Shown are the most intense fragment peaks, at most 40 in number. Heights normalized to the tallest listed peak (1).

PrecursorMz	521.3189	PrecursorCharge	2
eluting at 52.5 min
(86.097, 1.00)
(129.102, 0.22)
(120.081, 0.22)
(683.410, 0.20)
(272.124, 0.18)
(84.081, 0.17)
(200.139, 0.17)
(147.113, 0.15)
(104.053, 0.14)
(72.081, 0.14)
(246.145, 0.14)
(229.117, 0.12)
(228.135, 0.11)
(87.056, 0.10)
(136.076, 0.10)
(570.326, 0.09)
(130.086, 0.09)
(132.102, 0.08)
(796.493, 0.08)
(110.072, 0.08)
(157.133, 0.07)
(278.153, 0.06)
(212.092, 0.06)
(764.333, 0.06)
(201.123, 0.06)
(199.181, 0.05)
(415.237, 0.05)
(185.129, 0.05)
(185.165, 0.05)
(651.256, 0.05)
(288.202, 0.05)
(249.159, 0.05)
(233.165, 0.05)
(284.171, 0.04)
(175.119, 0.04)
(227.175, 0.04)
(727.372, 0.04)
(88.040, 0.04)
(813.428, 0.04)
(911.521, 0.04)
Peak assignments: 132.10 y1, 246.15 y2, 570.33 b5, 683.41 b6, 796.49 b7, 228.14 y2-H2O, 229.12 y2-NH3, 84.08 immonium K-NH3, 86.10 immonium L/I, 87.06 immonium N
Interpretation: KQLEALLNL
Conf.: firm
PTMs: none | Monoisotopic mass: 1040.6230 Da | Error: +0.2 ppm | Intensity explained: 46% | Bonds covered: 4 of 8 | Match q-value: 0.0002 | Taxon: Psylliodes chrysocephalus | Measured neutral mass: 1040.623 Da | Residues whose order the peaks leave open: K1-A5

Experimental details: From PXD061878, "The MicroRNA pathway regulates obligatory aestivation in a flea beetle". The origin of the sample is Psylliodes chrysocephalus. Sample details: material: whole body, adult females (pool of 4). Protease for the digest: trypsin. Fragment spectra were generated by HCD and measured on Q Exactive.